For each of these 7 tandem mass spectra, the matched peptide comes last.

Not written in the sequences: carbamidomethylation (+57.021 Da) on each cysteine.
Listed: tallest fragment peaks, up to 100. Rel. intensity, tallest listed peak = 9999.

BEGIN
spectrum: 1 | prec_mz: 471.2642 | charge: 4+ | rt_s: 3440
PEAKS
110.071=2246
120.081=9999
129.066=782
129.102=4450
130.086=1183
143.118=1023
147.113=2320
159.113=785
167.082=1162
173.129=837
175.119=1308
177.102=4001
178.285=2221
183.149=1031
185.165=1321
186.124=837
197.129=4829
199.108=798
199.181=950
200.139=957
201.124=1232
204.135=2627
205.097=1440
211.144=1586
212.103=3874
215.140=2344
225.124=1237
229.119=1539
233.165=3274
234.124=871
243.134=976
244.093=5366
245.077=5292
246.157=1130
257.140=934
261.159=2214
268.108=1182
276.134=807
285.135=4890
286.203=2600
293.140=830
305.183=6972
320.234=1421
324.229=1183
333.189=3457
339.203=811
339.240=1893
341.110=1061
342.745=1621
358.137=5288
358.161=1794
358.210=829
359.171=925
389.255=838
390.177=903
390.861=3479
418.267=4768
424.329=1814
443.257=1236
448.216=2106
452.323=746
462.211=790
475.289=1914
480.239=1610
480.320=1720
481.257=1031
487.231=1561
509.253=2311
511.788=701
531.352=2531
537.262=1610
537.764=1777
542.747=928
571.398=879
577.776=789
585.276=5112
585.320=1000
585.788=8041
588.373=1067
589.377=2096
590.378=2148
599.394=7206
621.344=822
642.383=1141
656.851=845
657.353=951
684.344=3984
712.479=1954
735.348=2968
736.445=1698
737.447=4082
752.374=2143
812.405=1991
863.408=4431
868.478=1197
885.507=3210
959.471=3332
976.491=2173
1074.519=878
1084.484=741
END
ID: FLKPIIPNFQVHDTGR
Assignment confidence: 99%
Modified residues: none
Taxon: Homo sapiens
Matched peaks:
120.081: Imm-F
585.788: y10²⁺
599.394: b5
585.276: y5
684.344: y6
390.861: y10³⁺
333.189: y3
959.471: y8
233.165: a2
110.071: Imm-H
261.159: b2
448.216: y4
812.405: y7
712.479: b6
339.240: internal LKP
537.764: y9²⁺ iso1
480.239: y8²⁺
537.262: y9²⁺
487.231: internal PNFQ
175.119: y1
324.229: internal PII
359.171: internal PNF
390.177: internal NFQ
571.398: a5
389.255: b3
186.124: b3-H2O²⁺
293.140: y5²⁺
452.323: internal LKPI

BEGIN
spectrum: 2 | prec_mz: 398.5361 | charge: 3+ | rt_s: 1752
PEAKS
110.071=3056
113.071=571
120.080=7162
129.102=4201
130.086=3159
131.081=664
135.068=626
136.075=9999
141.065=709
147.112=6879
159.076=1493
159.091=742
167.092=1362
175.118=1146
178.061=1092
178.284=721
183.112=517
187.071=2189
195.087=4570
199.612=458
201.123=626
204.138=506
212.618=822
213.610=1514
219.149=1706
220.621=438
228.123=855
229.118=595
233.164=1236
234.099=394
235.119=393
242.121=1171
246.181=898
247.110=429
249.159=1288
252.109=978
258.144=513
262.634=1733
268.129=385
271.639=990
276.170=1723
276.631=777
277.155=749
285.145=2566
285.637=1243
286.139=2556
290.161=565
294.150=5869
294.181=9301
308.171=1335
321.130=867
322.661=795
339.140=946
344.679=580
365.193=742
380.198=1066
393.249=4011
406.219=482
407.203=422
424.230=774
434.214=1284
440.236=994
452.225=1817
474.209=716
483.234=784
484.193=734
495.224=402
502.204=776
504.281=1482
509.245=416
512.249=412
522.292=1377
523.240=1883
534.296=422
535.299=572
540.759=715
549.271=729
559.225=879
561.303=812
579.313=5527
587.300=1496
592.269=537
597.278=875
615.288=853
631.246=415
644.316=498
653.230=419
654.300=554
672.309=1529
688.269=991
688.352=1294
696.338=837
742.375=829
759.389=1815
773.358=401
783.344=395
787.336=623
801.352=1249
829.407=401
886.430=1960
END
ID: LGHGSYGEVFK
Assignment confidence: 99%
Modified residues: none
Taxon: Homo sapiens
Matched peaks:
136.075: Imm-Y
294.181: y2
120.080: Imm-F
147.112: y1
579.313: y5
195.087: internal GH
129.102: y1-H2O
393.249: y3
130.086: y1-NH3
110.071: Imm-H
286.139: internal GEV
187.071: internal GE
886.430: y8
452.225: b5
276.170: y2-H2O
672.309: b7
159.076: internal GE-CO
504.281: y4-H2O
522.292: y4
167.092: internal GH-CO
308.171: b3
434.214: b5-H2O
801.352: b8
252.109: internal GHG
339.140: internal GHGS
597.278: b6-H2O
615.288: b6
742.375: y6
561.303: y5-H2O
424.230: a5
277.155: y2-NH3
365.193: b4
540.759: y10²⁺
201.123: internal EV-CO
229.118: internal EV
290.161: y5²⁺
654.300: b7-H2O
644.316: a7
512.249: y9²⁺
773.358: a8
829.407: y7
783.344: b8-H2O
268.129: internal GEV-H2O

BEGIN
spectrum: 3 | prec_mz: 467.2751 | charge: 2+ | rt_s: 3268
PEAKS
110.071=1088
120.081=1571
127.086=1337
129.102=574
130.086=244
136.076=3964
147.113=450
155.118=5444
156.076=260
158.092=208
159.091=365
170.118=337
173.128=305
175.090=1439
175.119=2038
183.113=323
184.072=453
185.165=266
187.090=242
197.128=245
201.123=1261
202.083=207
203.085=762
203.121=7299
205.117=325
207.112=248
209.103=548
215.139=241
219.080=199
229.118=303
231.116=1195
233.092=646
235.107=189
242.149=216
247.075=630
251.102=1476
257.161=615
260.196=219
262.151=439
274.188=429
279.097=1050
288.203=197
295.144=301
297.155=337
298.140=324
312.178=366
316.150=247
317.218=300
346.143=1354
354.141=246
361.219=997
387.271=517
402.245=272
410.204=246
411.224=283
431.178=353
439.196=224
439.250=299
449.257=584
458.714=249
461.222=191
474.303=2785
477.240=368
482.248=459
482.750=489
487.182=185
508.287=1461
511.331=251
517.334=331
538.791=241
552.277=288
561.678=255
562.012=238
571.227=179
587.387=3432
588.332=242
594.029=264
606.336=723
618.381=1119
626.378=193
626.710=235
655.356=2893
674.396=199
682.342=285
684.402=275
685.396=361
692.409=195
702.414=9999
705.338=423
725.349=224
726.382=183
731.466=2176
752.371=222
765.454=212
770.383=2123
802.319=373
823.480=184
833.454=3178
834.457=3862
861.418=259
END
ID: AMLTSLGLK
Assignment confidence: 90%
Modified residues: none
Taxon: Homo sapiens
Matched peaks:
731.466: y7
175.090: a2
618.381: y6
203.085: b2
129.102: y1-H2O
147.113: y1
517.334: y5
317.218: y3
130.086: y1-NH3
260.196: y2

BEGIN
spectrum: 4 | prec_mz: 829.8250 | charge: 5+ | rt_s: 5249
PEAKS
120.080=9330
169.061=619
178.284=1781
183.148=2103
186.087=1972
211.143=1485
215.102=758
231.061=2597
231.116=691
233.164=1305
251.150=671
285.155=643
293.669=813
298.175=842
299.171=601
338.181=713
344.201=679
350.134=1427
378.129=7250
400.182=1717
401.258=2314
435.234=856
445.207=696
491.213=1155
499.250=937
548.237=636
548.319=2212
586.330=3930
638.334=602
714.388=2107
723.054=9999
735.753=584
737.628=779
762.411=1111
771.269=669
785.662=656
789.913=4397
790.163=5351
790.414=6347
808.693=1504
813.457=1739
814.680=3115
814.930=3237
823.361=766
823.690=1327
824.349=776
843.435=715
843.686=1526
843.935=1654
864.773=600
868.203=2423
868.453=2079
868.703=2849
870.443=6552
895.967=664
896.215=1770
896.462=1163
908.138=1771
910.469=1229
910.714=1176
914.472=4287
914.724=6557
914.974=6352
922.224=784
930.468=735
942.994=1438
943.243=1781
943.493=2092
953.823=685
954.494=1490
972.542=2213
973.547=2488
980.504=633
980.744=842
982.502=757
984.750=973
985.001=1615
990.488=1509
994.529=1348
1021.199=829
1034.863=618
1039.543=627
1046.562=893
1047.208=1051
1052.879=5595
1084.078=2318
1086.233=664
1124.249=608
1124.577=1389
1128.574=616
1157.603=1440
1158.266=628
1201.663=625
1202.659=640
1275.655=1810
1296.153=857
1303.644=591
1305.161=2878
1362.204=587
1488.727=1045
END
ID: DDFLGQVDVPLSHLPTEDPTMERPYTFKDFLLRPR
Assignment confidence: 90%
Modified residues: none
Taxon: Homo sapiens
Matched peaks:
723.054: y17³⁺
120.080: Imm-F
378.129: b3
870.443: y21³⁺
1052.879: y26³⁺
1305.161: y21²⁺
231.061: b2
1084.078: y17²⁺
401.258: y6²⁺
548.319: internal PLSHL
908.138: y22³⁺
400.182: internal GQVD
350.134: a3
1124.577: y28³⁺ iso1
491.213: b4
1296.153: y21-H2O²⁺
435.234: internal PLSH
298.175: internal PLS
338.181: internal LSH
953.823: y23³⁺
285.155: internal GQV
548.237: b5
1124.249: y28³⁺
299.171: internal LGQ

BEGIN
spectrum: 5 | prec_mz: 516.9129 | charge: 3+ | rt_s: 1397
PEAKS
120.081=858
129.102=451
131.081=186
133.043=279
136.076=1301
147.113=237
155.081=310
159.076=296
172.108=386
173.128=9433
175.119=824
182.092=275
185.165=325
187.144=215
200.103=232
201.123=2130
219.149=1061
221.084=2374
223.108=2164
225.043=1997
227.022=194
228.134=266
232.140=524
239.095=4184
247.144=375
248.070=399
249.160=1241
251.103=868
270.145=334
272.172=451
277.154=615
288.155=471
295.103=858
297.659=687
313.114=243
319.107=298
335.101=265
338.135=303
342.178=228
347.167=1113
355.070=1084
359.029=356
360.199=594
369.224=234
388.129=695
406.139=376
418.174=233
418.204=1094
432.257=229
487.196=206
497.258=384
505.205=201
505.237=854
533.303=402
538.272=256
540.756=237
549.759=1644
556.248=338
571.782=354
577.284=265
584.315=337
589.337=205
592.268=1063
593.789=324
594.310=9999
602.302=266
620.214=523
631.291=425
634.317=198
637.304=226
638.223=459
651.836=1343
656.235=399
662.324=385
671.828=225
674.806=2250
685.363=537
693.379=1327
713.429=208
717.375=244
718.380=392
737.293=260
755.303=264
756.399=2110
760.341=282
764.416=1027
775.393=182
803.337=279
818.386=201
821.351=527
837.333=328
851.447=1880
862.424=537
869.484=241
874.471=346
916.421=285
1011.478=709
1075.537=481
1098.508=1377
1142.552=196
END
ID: SISYSCSAVPHQGR
Assignment confidence: 99%
Modified residues: only the fixed ones
Taxon: Homo sapiens
Matched peaks:
594.310: y5
173.128: a2
674.806: y12²⁺
223.108: internal SY-CO
201.123: b2
851.447: y8
549.759: y10²⁺
1098.508: y10
693.379: y6
136.076: Imm-Y
764.416: y7
251.103: internal SY
175.119: y1
1011.478: y9
297.659: y5²⁺
360.199: y3
232.140: y2
288.155: b3
631.291: y11²⁺
248.070: internal SC
497.258: y4
406.139: internal SCSA
270.145: b3-H2O
338.135: internal SYS
319.107: internal CSA
159.076: internal SA
133.043: Imm-C(cam)
577.284: y5-NH3
335.101: internal SCS
540.756: y10-H2O²⁺
418.174: internal CSAV
131.081: internal SA-CO

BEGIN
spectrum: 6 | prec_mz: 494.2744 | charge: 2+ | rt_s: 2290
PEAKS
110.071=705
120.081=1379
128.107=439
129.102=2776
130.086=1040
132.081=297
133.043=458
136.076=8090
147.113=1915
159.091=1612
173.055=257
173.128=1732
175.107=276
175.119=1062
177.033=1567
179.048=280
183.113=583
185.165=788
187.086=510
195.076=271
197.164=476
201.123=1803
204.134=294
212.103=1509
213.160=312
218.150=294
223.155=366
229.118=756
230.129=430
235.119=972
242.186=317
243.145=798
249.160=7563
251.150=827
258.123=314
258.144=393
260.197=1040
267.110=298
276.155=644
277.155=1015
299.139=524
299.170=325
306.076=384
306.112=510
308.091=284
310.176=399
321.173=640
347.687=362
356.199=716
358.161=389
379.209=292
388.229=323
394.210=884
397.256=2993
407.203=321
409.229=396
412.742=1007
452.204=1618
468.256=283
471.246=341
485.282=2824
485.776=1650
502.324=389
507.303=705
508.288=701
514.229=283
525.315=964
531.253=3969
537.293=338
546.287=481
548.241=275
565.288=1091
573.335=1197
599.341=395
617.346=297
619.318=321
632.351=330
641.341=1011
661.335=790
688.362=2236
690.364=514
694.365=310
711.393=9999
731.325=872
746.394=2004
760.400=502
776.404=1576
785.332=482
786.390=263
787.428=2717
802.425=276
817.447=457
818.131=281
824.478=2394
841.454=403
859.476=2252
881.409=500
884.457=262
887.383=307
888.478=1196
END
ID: YLWQHLK
Assignment confidence: 99%
Modified residues: none
Taxon: Homo sapiens
Matched peaks:
711.393: y5
136.076: Imm-Y
249.160: a2
397.256: y3
129.102: y1-H2O
824.478: y6
147.113: y1
452.204: internal WQH
159.091: Imm-W
565.288: internal LWQH
130.086: y1-NH3
260.197: y2
277.155: b2
412.742: y6²⁺
525.315: y4
356.199: y5²⁺
507.303: y4-H2O
110.071: Imm-H
508.288: y4-NH3
347.687: y5-NH3²⁺
242.186: y2-H2O
694.365: y5-NH3
379.209: internal QHL

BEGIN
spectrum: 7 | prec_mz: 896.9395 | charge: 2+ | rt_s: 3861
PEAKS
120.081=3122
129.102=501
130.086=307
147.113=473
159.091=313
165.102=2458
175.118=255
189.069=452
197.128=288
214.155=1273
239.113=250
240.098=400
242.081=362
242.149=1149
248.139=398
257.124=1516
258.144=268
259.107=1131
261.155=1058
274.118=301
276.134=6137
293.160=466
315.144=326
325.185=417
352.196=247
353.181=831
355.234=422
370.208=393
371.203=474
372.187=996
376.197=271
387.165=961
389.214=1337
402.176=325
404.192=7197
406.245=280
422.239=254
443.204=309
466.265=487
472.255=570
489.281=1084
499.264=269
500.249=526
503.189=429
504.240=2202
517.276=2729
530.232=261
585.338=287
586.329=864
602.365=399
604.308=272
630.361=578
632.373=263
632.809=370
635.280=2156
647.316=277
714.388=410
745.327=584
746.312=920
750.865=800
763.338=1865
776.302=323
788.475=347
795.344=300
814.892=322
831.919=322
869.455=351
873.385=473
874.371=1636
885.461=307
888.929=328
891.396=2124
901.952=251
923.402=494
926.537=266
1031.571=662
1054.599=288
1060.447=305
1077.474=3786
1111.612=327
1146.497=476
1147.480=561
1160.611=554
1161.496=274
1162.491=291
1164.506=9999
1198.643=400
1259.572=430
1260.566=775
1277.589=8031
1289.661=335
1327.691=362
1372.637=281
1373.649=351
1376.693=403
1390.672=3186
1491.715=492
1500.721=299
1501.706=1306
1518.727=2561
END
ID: MGLDSEEGWRPLFQK
Assignment confidence: 90%
Modified residues: none
Taxon: Homo sapiens
Matched peaks:
120.081: Imm-F
1031.571: y8
1160.611: y9
129.102: y1-H2O
1491.715: y12
147.113: y1
189.069: b2
1376.693: y11
788.475: y6
1289.661: y10
159.091: Imm-W
130.086: y1-NH3
1162.491: b10 iso1
1161.496: b10
258.144: y2-NH3
632.373: y5
422.239: y3

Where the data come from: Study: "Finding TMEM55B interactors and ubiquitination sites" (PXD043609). The sample was sourced from Homo sapiens. The study asks how the lysosomal protein TMEM55B coordinates cellular responses to oxidative stress. GFP-tagged TMEM55B (wild type or the PPXY-motif mutant P66A) was immunoprecipitated from U2OS cells treated with or without sodium arsenite, and the interactors and ubiquitination sites of TMEM55B were identified by mass spectrometry. The protease used was trypsin. These are HCD spectra acquired on Orbitrap Fusion Lumos.